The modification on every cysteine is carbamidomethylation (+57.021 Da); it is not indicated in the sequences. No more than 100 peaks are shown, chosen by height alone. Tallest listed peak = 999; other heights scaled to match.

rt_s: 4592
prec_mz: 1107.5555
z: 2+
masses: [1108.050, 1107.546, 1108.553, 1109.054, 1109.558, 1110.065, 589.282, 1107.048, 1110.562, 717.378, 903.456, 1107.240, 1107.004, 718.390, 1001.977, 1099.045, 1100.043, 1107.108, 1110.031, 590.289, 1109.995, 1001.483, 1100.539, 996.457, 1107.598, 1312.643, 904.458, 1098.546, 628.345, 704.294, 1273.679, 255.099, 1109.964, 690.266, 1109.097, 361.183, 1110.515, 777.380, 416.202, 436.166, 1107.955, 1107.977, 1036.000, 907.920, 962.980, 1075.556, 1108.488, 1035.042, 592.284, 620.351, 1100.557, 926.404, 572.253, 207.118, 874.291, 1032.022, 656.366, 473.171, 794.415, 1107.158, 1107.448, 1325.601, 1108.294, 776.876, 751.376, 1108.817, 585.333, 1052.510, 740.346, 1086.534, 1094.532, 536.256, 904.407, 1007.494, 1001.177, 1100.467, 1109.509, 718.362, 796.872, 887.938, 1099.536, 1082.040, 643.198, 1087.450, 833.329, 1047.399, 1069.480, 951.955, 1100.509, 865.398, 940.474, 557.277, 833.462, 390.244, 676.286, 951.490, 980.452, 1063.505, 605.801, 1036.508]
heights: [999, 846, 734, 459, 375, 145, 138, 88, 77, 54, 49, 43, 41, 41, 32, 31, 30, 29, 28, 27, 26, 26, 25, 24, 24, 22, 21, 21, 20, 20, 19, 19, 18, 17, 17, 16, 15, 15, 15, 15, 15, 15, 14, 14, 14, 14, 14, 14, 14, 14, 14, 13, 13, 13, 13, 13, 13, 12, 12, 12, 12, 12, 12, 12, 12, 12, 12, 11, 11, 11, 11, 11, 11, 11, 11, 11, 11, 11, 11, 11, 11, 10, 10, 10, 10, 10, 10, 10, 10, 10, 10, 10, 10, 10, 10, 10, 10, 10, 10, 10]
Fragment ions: 589.282: y5 | 717.378: y6 | 903.456: y7 | 1001.483: y17++ | 572.253: y5-NH3 | 904.407: b9-H2O | 1098.546: precursor-H2O++ | 1099.045: precursor-NH3++ | 590.289: y5 isotope | 904.458: y7 isotope | 1001.977: y17++ isotope
Possible peptides:
#1 LVSGSDDFTLYLWKPETDK, 0.90
Elemental formula: C102H152N22O33 | Theoretical neutral mass: 2213.0892 Da | Precursor error: +3.3 ppm | Explained intensity: 8% | Order taken from the database: L1-V2, S3-L12, P15-K19

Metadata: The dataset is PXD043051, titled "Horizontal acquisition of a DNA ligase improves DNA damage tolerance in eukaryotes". The sample was sourced from Adineta vaga. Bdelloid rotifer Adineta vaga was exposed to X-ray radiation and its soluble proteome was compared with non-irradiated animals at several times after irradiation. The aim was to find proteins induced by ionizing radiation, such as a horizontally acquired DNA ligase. Sample conditions: material: whole animal soluble protein extract. The protease used was trypsin. Spectrometer: timsTOF Pro.